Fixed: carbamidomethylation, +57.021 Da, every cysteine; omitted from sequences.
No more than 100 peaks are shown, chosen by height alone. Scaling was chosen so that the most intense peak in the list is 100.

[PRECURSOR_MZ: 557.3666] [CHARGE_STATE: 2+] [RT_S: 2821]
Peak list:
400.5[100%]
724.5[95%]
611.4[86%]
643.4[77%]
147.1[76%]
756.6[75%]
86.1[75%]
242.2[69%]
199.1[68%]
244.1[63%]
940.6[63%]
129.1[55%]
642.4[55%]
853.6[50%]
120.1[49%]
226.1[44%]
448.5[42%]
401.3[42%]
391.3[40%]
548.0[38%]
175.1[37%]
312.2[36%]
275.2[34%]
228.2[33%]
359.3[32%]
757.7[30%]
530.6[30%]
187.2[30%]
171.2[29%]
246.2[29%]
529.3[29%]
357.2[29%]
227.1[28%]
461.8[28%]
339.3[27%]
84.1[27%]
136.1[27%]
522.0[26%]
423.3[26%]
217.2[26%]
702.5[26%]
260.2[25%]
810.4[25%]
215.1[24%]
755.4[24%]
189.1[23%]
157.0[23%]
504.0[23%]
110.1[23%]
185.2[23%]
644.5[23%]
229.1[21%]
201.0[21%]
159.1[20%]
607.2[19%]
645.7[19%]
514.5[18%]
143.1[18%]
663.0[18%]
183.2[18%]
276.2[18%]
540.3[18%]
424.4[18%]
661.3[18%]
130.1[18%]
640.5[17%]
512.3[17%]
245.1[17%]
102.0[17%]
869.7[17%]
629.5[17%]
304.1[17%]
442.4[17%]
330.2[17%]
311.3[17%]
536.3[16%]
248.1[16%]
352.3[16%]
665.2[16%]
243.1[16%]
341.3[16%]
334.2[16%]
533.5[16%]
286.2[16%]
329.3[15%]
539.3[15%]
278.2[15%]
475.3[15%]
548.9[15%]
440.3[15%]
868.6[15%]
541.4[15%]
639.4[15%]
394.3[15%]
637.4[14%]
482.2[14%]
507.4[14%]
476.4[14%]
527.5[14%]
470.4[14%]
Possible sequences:
* KLETLGLLVK: 0.90
PTMs: none | Chemical formula: C52H96N12O14 | Monoisotopic mass: 1112.7169 Da | Precursor error: +1.6 ppm | Matched intensity: 19% | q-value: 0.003 | Residues the ladder does not order: K1-L2, E3-L5, G6-L7
Fragment assignments: 147.1 (y1) | 86.1 (immonium L/I) | 242.2 (b2) | 129.1 (y1-H2O) | 642.4 (y6 or b6) | 548.0 (p-H2O++) | 228.2 (y2-H2O) | 359.3 (y3) | 246.2 (y2) | 529.3 (y5) | 755.4 (b7) | 341.3 (y3-H2O) | 868.6 (b8)

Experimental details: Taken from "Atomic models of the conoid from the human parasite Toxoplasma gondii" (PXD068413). Organism(s): Toxoplasma gondii. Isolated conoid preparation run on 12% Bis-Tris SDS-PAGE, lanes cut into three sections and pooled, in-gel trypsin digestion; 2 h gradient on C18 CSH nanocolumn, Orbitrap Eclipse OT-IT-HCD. The protein sample was treated with trypsin for digestion. Instrument for these spectra: Orbitrap Eclipse. Fragments were measured at unit resolution, so match them within 0.5 m/z.